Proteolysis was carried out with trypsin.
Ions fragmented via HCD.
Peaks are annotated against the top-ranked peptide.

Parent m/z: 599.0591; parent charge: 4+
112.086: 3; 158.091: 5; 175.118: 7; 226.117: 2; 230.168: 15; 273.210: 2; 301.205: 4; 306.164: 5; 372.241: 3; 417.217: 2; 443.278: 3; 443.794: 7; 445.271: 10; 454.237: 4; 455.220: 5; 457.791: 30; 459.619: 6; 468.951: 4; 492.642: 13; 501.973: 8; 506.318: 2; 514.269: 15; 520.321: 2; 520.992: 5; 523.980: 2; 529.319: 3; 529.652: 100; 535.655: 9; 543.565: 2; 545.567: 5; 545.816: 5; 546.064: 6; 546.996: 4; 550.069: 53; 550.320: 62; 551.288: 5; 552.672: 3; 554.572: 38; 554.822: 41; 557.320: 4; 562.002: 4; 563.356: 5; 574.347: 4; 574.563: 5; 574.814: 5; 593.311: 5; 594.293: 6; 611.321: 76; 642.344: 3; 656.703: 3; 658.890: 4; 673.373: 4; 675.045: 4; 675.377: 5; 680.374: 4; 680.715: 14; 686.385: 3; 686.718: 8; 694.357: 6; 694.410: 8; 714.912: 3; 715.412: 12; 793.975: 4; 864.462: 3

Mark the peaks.
m/z 611.32: y6
m/z 457.79: b5(2+)
m/z 230.17: cleaved tag
m/z 514.27: y5
m/z 175.12: y1
m/z 694.36: y7-H3PO4
m/z 594.29: y6-NH3
m/z 574.81: p-H3PO4(4+)+i
m/z 158.09: y1-NH3
m/z 306.16: y6(2+)
m/z 574.56: p-H3PO4(4+)
m/z 301.21: b1
m/z 557.32: b4
m/z 372.24: b2
m/z 443.28: b3
m/z 864.46: y9-H3PO4
m/z 112.09: imm. R-NH3
m/z 506.32: b6(2+)
m/z 273.21: a1
m/z 417.22: y4

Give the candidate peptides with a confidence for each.
[TMT6plex]-AAANK[TMT6plex]PPS[Phospho]RAVT[Phospho]PPQGGR, 90%

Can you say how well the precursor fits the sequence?
Calculated m/z 599.0619 implies an error of -4.6 ppm.

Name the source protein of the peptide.
adenylate kinase (CHLRE_12g519950v5, A0A2K3D425), residues 1853 to 1870.